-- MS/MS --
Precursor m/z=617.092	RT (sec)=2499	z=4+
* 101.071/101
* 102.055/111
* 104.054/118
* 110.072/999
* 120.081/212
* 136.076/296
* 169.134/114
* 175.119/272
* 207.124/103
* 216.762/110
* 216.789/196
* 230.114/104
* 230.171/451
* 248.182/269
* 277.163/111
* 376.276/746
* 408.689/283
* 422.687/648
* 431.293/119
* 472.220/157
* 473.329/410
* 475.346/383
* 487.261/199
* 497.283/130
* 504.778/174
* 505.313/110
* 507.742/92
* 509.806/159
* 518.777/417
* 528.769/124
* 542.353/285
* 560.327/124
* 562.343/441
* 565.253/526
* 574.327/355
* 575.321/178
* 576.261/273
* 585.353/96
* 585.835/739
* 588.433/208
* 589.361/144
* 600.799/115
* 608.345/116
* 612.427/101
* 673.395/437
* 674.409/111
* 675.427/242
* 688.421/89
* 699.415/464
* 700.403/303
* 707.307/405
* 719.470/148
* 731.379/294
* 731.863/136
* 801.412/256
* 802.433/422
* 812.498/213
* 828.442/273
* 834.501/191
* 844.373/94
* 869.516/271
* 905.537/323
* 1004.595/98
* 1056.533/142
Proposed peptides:
1) [+229.1629]-QALMPVILQDAPSAPGHTPHR, probability 0.90
Mods: a TMT 6/10/11-plex tag on the N-terminus
Molecular formula: C106[13C]4H178N31[15N]O30S
Intensity explained: 21%
Bonds covered: 6 of 20
From protein: Serine/threonine-protein kinase D2 (Prkd2, Q5XIS9)
Protein's organism: Rattus norvegicus
Stretches of unproven order: Q1-L3, P5-V6, I7-A11, P12-A14, P15-H20
Fragment annotation: immonium Q at 101.071, immonium M at 104.054, immonium H at 110.072, y(1) at 175.119, cleaved tag at 230.171, y(10)^2 at 528.769, b(3) at 542.353, b(4) at 673.395, y(7) at 801.412, b(6) at 869.516, y(10) at 1056.533

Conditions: The sample comes from Rattus norvegicus. The enzyme used for digestion was trypsin. Fragmentation by HCD; spectra measured on Q Exactive HF.